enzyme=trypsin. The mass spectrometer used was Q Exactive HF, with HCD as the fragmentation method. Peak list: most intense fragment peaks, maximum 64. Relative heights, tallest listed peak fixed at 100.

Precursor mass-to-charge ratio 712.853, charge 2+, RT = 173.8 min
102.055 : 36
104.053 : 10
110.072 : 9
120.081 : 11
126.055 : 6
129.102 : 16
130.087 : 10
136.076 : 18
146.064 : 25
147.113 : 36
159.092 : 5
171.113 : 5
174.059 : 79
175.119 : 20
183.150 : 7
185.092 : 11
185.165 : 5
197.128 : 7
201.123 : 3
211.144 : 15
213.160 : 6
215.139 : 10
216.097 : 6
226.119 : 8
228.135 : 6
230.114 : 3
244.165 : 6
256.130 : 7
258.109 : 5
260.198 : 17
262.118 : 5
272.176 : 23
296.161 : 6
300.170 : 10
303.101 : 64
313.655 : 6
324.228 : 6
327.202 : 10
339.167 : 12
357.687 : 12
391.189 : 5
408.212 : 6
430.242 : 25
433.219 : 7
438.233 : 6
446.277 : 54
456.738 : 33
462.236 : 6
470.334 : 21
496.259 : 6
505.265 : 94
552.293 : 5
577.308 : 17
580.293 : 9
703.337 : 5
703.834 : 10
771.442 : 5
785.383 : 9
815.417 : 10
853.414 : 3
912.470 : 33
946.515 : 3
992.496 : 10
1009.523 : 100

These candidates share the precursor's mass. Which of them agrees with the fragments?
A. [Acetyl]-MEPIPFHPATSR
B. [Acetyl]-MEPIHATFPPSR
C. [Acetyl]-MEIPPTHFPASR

Choice C ([Acetyl]-MEIPPTHFPASR).

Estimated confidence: 0.99
Interpreted peaks: {"102.055": "imm E", "104.053": "imm M", "110.072": "imm H", "120.081": "imm F", "146.064": "a1+", "174.059": "b1+", "175.119": "y1+", "183.150": "int. IP-CO", "211.144": "int. IP", "256.130": "int. PAS", "296.161": "int. PPT", "303.101": "b2+", "357.687": "y6++", "408.212": "y7++", "430.242": "y4+", "433.219": "int. PPTH", "456.738": "y8++", "496.259": "y9-H2O++", "505.265": "y9++", "577.308": "y5+", "815.417": "y7+", "912.470": "y8+", "992.496": "y9-NH3+", "1009.523": "y9+"}